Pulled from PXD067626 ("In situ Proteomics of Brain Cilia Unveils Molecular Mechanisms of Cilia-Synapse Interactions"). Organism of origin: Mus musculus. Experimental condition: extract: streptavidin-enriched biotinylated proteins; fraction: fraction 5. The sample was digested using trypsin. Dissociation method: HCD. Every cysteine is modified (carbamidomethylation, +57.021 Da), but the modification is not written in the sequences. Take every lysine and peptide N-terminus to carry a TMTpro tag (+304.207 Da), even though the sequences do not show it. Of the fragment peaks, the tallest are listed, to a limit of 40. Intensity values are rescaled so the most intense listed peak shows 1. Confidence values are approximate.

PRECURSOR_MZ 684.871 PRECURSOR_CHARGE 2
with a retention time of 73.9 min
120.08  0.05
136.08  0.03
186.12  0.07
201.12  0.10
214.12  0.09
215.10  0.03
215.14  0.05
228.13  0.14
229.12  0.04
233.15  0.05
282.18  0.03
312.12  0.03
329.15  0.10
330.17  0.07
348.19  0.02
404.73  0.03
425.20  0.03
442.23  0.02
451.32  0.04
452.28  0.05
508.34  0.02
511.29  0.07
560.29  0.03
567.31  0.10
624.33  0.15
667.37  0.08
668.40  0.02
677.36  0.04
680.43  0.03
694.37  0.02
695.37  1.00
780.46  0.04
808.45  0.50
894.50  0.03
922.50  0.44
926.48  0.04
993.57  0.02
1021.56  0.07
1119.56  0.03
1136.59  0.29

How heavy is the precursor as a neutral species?
1367.727 Da, which is the difference m/z − 1.00728 multiplied by 2.

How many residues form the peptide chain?
10 amino acid residues.

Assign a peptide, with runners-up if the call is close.
FDGALNVDLT 99%

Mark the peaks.
120.08: imm(F), 186.12: int(NV-CO), 201.12: int(DL-CO), 214.12: int(NV), 215.10: int(VD), 215.14: y2-H2O, 228.13: int(LN), 229.12: int(DL), 233.15: y2, 329.15: int(NVD), 330.17: y3-H2O, 442.23: int(LNVD), 452.28: b1, 567.31: b2, 624.33: b3, 667.37: a4, 677.36: b4-H2O, 695.37: b4, 780.46: a5, 808.45: b5, 894.50: a6, 922.50: b6, 993.57: a7, 1021.56: b7, 1119.56: b8-NH3, 1136.59: b8

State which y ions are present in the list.
y2.

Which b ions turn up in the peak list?
b1, b2, b3, b4, b5, b6, b7 and b8.